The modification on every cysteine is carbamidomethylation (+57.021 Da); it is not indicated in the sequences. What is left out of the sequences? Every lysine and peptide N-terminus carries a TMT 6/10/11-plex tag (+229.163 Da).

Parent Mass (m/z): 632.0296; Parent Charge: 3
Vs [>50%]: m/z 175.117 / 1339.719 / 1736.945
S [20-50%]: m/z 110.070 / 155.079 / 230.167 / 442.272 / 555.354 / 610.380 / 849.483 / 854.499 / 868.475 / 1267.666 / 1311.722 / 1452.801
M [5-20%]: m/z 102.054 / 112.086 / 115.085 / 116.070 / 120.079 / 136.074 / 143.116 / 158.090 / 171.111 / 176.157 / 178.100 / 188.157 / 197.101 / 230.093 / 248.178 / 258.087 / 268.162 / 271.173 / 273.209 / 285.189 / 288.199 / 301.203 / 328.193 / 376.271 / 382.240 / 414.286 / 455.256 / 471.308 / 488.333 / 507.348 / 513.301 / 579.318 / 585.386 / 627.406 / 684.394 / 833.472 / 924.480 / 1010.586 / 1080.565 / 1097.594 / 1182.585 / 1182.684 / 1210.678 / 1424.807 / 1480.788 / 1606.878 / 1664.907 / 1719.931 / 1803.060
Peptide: AIGRPCGVGLEIPGLR
Chance of being right: 99%
Runners-up: none
Modifications: only the fixed ones
Elemental formula: C80[13C]4H145N24[15N]O22S
Calculated mass: 1893.0821 Da
Mass error: -8.0 ppm
Bond coverage: 12 of 15
From protein: Calponin-homology (CH) domain-containing protein (NEMVEDRAFT_v1g239614, A7RNL3)
Location: 2692-2707
Taxon: Nematostella vectensis
Precursor neutral mass: 1893.067 Da
Peptide ends: one end was not made by the enzyme
Residues the ladder does not order: P5-C6, G7-V8, P13-G14
Fragment ions: [(1339.719, "b11"), (175.117, "y1"), (230.167, "tag ion"), (555.354, "y5"), (442.272, "y4"), (854.499, "y8"), (610.380, "b4-NH3"), (1311.722, "a11"), (155.079, "int. PG"), (1267.666, "y12"), (1452.801, "b12"), (301.203, "b1"), (924.480, "b7-NH3"), (627.406, "b4"), (158.090, "y1-NH3"), (288.199, "y2"), (112.086, "immonium R-NH3"), (1606.878, "b14"), (268.162, "int. IPG"), (1210.678, "b10"), (414.286, "b2"), (1097.594, "b9"), (684.394, "y6"), (1010.586, "y10"), (1080.565, "b9-NH3"), (471.308, "b3"), (1424.807, "a12"), (102.054, "immonium E"), (171.111, "int. IG"), (273.209, "a1"), (230.093, "int. PC-CO"), (1182.684, "a10"), (1480.788, "y14"), (328.193, "y3-NH3"), (258.087, "int. PC"), (143.116, "int. IG-CO"), (271.173, "y2-NH3")]

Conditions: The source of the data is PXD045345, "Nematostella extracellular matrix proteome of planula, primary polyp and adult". This one is from Nematostella vectensis. The digest was prepared with trypsin. Source instrument: Q Exactive.